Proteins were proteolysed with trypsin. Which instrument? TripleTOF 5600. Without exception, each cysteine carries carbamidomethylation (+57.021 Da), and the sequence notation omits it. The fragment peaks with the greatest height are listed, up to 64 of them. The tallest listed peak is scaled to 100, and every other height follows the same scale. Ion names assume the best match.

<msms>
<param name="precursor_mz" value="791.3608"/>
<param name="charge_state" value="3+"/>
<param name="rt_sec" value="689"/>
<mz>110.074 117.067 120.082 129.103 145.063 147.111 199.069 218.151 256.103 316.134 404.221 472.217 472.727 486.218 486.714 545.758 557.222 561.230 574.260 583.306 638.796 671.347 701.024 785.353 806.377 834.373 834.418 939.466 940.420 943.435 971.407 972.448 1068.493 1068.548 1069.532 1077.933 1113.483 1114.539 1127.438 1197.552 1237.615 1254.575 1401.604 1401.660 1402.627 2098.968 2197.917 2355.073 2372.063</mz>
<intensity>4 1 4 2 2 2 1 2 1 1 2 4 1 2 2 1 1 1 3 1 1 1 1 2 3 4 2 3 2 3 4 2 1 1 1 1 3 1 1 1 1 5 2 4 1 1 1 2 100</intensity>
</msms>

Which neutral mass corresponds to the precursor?
2371.061 Da, from (m/z − 1.00728) × 3.

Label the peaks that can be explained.
y1 147.11, y2 218.15, y3 404.22, y7 939.47, y8 1068.49, y9 1197.55, y10 1254.58, y11 1401.66, y17 2098.97, b2 145.06, b6 574.26, b8 834.37, b9++ 486.22, b19++ 1113.48, y1-H2O 129.10, y6-H2O 834.42, b6-NH3 557.22, a2 117.07, a8 806.38, p-H2O+++ 785.35, p 2372.06, Imm-H 110.07, Imm-F 120.08

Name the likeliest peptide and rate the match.
SGESGRPYHFGEESYREWAK, probability 0.99

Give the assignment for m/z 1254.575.
Peak m/z 1254.575 -> y10: the last 10 residues (GEESYREWAK), charge 1+.